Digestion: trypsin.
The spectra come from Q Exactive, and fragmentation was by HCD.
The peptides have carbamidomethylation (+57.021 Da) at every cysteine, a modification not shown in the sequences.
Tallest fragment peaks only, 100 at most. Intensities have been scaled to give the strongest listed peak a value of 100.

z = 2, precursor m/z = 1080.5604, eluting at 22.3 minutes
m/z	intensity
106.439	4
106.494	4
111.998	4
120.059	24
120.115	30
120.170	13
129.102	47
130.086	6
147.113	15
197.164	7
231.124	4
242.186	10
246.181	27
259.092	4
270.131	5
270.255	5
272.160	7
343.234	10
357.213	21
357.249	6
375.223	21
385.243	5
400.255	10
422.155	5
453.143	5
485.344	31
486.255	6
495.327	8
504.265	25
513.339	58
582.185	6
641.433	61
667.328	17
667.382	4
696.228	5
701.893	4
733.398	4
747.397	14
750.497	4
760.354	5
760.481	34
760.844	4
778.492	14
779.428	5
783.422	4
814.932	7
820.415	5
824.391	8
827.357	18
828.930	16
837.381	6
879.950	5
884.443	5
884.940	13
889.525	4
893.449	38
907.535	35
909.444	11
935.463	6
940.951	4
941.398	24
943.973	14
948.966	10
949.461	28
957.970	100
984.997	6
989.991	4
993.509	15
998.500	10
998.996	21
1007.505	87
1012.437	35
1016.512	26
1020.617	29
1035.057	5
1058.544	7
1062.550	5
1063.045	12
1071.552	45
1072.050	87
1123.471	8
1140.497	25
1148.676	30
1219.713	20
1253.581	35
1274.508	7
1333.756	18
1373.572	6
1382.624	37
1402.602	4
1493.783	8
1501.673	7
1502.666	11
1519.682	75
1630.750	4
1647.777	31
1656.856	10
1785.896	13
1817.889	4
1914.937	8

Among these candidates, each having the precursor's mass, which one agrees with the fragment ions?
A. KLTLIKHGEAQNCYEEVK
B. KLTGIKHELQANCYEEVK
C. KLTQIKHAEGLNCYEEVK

Answer B: KLTGIKHELQANCYEEVK. Matches among the b and y ions: 26 for A, 38 for B and 24 for C.

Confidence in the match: very high, 99%
Peak labels:
957.970 b16^2
1072.050 parent-NH3^2
1007.505 b17^2
1519.682 y12
641.433 b6
513.339 b5
129.102 y1-H2O
1071.552 parent-H2O^2
893.449 b15^2
1382.624 y11
907.535 b8
1253.581 y10
1012.437 y8
760.481 b7-H2O
1647.777 y13
485.344 a5
1148.676 b10
1020.617 b9
949.461 b16-NH3^2
246.181 y2
1016.512 y17^2
1140.497 y9
504.265 y4
941.398 y7
357.213 y3-H2O
998.996 b17-NH3^2
375.223 y3
1219.713 b11
1333.756 b12
827.357 y6
667.328 y5
828.930 b14^2
147.113 y1
778.492 b7
747.397 b13^2
1785.896 b15
884.940 b15-NH3^2
909.444 y15^2
1502.666 y12-NH3
948.966 b16-H2O^2
1656.856 b14
998.500 b17-H2O^2
343.234 b3
400.255 b4
242.186 b2
495.327 b5-H2O
824.391 y13^2
1493.783 b13
1914.937 b16
1123.471 y9-NH3
272.160 LTG internal
1501.673 y12-H2O
130.086 y1-NH3
486.255 y4-H2O
582.185 CYEE internal
385.243 LTGI internal
884.443 b15-H2O^2
422.155 YEE internal
453.143 CYE internal
820.415 b14-NH3^2
259.092 EE internal
1817.889 y15
889.525 b8-H2O
750.497 a7
667.382 b12^2
1630.750 y13-NH3